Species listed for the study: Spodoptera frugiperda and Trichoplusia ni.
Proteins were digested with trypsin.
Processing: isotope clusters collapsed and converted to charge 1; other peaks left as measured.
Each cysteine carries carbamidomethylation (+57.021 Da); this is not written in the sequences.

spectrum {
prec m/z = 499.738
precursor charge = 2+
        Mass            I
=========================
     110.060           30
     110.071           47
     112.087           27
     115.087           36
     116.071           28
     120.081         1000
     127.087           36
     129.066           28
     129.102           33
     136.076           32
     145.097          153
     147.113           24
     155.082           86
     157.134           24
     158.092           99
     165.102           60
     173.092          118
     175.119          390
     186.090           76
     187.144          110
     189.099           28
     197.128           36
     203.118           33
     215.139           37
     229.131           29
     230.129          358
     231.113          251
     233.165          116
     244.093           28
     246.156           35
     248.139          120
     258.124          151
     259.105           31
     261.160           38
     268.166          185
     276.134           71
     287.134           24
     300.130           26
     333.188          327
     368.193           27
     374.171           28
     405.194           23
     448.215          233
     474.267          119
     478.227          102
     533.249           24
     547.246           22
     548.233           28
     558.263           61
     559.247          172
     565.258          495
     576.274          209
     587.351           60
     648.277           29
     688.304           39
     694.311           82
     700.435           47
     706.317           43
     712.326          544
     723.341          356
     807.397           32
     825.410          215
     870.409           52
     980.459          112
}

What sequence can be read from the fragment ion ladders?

Taking the precursor at m/z 499.738 with its charge of 2+, we get a neutral mass of 997.461 Da.

We read the y series from the C-terminus, starting from water plus a proton (19.018):
y1 175.119: +156.101 = R
y2 246.156: +71.037 = A
y3 333.188: +87.032 = S
y4 448.215: +115.027 = D
y5 576.274: +128.059 = Q
y6 723.341: +147.067 = F
y7 870.409: +147.068 = F
Subtracting the last y ion from MH+: 128.06 = Q

The matched peptide reads QFFQDSAR and has a calculated mass of 997.462 Da.

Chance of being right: 0.99
Annotated peaks: {"120.081": "imm. F", "175.119": "y1", "723.341": "y6", "333.188": "y3", "448.215": "y4", "576.274": "y5", "559.247": "y5-NH3", "258.124": "b2-H2O", "248.139": "a2", "158.092": "y1-NH3", "276.134": "b2", "558.263": "y5-H2O", "870.409": "y7", "706.317": "y6-NH3", "246.156": "y2", "259.105": "b2-NH3", "229.131": "y2-NH3", "648.277": "b5-H2O", "244.093": "int(QD)", "112.087": "imm. R-NH3", "533.249": "b4-H2O", "405.194": "b3-H2O"}